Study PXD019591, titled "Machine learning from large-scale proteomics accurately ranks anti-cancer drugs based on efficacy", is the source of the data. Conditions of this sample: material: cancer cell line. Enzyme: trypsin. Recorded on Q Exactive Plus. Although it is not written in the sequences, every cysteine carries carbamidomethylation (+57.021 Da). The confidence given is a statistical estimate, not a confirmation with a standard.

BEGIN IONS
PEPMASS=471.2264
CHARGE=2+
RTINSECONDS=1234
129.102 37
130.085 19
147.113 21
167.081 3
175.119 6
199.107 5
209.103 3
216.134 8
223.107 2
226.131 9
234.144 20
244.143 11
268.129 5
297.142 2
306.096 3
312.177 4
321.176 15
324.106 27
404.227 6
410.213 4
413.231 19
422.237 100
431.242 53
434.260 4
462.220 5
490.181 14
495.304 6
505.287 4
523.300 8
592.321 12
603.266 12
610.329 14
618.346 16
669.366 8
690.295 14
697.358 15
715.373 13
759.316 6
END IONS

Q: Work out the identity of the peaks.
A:
147.11: y(1)
234.14: y(2)
321.18: y(3)
434.26: y(4)
618.35: y(6)
324.11: b(2)
129.10: y(1)-H2O
130.09: y(1)-NH3
216.13: y(2)-H2O
226.13: b(2)-H3PO4
306.10: b(2)-H2O
410.21: b(4)-H3PO4
490.18: b(4)-H2O
523.30: b(5)-H3PO4
603.27: b(5)-H2O
610.33: b(6)-H3PO4
690.30: b(6)-H2O
697.36: b(7)-H3PO4
422.24: parent-H3PO4^2
462.22: parent-H2O^2

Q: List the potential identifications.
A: RS[Phospho]PSLSSK
How sure: 99%
Lower-ranked matches: nothing close

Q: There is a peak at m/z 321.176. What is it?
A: The ion y(3) gives the peak at m/z 321.176; it corresponds to the last 3 residues (SSK), charge 1+.

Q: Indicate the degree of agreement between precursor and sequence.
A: The m/z calculates to 471.2262, so the error is +0.4 ppm.